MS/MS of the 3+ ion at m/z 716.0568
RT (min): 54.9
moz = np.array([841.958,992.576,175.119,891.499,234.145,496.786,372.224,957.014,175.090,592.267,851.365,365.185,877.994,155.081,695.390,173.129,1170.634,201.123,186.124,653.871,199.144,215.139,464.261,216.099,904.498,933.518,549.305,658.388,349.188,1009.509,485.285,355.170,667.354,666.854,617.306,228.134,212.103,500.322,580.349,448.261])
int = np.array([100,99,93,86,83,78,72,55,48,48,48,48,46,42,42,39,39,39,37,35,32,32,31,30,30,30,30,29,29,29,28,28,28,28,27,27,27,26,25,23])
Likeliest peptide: RPIAARPSPGGVFTQFVMSK (confidence 90%)
Mods: none
Elemental formula: C97H156N28O25S
Calculated monoisotopic mass: 2145.1517 Da
Error: -1.5 ppm
Share of listed intensity explained: 36%
Bonds covered: 5 of 19
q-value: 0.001
Protein match: MAX gene-associated protein (Mga, A2AWL7)
Protein positions: 1518-1537
Residues the ladder does not order: R1-V12, T14-F16, S19-K20
Fragment assignments: 234.145 y2 | 365.185 y3 | 464.261 y4 | 580.349 b12^2+ | 653.871 b13^2+ | 841.958 b16^2+ | 891.499 b17^2+ | 957.014 b18^2+ | 175.119 b3-18^2+ | 695.390 b14-18^2+ | 212.103 PGG internal

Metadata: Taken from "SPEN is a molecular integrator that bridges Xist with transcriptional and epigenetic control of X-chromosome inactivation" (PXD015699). Sample from Mus musculus. The sample: material: nuclear extract; extract: GFP-trap immunoprecipitate. Proteolysis: trypsin. Fragmentation: HCD; instrument: Q Exactive HF-X.